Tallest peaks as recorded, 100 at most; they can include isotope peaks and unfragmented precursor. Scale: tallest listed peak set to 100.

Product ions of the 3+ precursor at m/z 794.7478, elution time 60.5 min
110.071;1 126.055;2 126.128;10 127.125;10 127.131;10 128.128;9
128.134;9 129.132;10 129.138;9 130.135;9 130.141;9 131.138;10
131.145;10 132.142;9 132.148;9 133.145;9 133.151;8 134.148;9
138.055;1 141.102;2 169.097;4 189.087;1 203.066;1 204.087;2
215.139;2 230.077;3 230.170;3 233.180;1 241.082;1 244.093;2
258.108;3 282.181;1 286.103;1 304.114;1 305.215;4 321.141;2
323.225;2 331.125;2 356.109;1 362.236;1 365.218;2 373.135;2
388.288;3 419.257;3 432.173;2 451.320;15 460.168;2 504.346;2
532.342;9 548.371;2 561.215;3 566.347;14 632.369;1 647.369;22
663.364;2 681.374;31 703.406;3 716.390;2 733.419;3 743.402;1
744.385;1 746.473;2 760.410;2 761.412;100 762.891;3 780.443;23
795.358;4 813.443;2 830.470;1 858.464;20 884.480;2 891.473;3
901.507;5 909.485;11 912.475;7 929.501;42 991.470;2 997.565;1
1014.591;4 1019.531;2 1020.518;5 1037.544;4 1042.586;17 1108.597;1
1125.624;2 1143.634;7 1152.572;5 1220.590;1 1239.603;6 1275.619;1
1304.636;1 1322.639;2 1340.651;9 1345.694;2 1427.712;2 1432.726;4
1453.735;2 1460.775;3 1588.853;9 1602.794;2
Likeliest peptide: [TMTpro]-GGIDNPAITSDQEVDDK[TMTpro]
Confidence in the match: very strong
Formula: C88[13C]14H166N22[15N]4O38
Protein match: Rho GTPase-activating protein 5 (Arhgap5, A6HBI5)
Residues: 1210-1226
Protein's organism: Rattus norvegicus
Observed mass: 2381.222 Da
Assignments: [(451.320, "y1"), (566.347, "y2"), (681.374, "y3"), (780.443, "y4"), (909.485, "y5"), (1037.544, "y6"), (1152.572, "y7"), (1239.603, "y8"), (1340.651, "y9"), (1453.735, "y10"), (762.891, "y11^2+"), (362.236, "b1"), (419.257, "b2"), (532.342, "b3"), (647.369, "b4"), (761.412, "b5"), (858.464, "b6"), (929.501, "b7"), (1042.586, "b8"), (1143.634, "b9"), (1345.694, "b11"), (1602.794, "b13"), (663.364, "y3-H2O"), (891.473, "y5-H2O"), (1019.531, "y6-H2O"), (1020.518, "y6-NH3"), (1322.639, "y9-H2O"), (743.402, "b5-H2O"), (744.385, "b5-NH3"), (912.475, "b7-NH3"), (1125.624, "b9-H2O"), (504.346, "a3"), (733.419, "a5"), (830.470, "a6"), (901.507, "a7"), (1014.591, "a8"), (141.102, "internal PA-CO"), (169.097, "internal PA"), (189.087, "internal TS"), (203.066, "internal SD"), (215.139, "internal IT"), (230.077, "internal DN"), (244.093, "internal DQ"), (258.108, "internal QE"), (282.181, "internal PAI"), (286.103, "internal TSD-H2O"), (304.114, "internal TSD"), (331.125, "internal SDQ"), (373.135, "internal DQE"), (432.173, "internal TSDQ"), (460.168, "internal SDQE"), (305.215, "intact tag"), (126.128, "reporter ion"), (127.125, "reporter ion"), (127.131, "reporter ion"), (128.128, "reporter ion"), (128.134, "reporter ion"), (129.132, "reporter ion"), (129.138, "reporter ion"), (130.135, "reporter ion"), (130.141, "reporter ion"), (131.138, "reporter ion"), (131.145, "reporter ion"), (132.142, "reporter ion"), (132.148, "reporter ion"), (133.145, "reporter ion"), (133.151, "reporter ion"), (134.148, "reporter ion")]

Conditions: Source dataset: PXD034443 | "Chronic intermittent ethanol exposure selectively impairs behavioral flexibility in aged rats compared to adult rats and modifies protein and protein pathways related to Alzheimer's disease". In terms of species, the sample is from Rattus norvegicus. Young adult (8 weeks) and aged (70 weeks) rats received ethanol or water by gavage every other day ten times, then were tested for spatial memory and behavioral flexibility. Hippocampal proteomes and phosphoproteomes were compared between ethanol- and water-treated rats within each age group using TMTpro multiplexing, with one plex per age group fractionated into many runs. The digest was prepared with trypsin. For these measurements the instrument was Q Exactive HF.